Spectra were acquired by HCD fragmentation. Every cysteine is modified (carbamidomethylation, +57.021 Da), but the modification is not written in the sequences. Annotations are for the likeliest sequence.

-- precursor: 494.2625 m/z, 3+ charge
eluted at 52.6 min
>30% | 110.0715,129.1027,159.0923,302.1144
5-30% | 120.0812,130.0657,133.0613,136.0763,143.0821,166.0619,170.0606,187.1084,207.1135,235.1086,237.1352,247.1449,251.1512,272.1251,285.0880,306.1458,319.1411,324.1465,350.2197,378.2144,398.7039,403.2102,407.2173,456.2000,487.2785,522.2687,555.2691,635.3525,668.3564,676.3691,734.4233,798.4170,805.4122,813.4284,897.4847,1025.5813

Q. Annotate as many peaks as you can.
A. 133.0613 y1+, 319.1411 y2+, 456.2000 y3+, 555.2691 y4+, 668.3564 y5+, 805.4122 y6+, 403.2102 y6++, 676.3691 b6+, 813.4284 b7+, 407.2173 b7++, 1025.5813 b9+, 302.1144 y2-NH3+, 398.7039 b7-NH3++, 143.0821 int(AA), 207.1135 int(YA-CO), 235.1086 int(YA), 237.1352 int(VH), 251.1512 int(LH), 272.1251 int(AAE), 306.1458 int(YAA), 324.1465 int(HW), 350.2197 int(HLV), 487.2785 int(HLVH), 110.0715 imm H, 136.0763 imm Y, 159.0923 imm W

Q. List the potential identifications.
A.
#1 KYAAELHLVHWN - 99%